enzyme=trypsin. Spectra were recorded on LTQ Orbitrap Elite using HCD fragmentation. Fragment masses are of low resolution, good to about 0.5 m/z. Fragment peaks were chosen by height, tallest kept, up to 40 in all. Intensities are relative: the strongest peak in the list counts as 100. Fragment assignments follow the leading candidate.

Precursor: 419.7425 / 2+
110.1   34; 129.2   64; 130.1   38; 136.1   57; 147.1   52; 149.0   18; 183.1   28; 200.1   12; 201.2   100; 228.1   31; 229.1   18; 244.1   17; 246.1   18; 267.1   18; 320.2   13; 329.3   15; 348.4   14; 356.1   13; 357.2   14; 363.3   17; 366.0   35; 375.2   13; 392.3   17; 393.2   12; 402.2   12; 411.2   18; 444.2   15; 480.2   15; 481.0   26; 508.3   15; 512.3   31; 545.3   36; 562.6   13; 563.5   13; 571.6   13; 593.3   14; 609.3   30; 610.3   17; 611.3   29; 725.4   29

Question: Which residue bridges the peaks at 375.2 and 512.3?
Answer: The difference is 137.1, which corresponds to histidine (H), residue mass 137.1.

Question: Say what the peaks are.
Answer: 147.1 [y1+ +K]; 246.1 [y2+ +V]; 375.2 [y3+ +E]; 512.3 [y4+ +H]; 611.3 [y5+ +V]; 725.4 [y6+ +N]; 363.3 [y6++]; 228.1 [b2+ +LN]; 593.3 [b5+ +VHE]; 129.2 [y1-H2O+]; 357.2 [y3-H2O+]; 200.1 [a2+]; 110.1 [Imm-H]

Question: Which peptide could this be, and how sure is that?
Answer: LNVHEVK
P(correct): 99%

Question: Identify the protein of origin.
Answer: Ribose ABC transporter permease component (Ccel_0821, B8I8G6, Ruminiclostridium cellulolyticum), residues 72 to 78.

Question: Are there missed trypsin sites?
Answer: No.

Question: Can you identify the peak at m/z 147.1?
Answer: The signal at m/z 147.1 corresponds to y1+, namely the last residue (K), charge 1+.

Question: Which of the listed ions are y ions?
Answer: y1, y2, y3, y4, y5 and y6.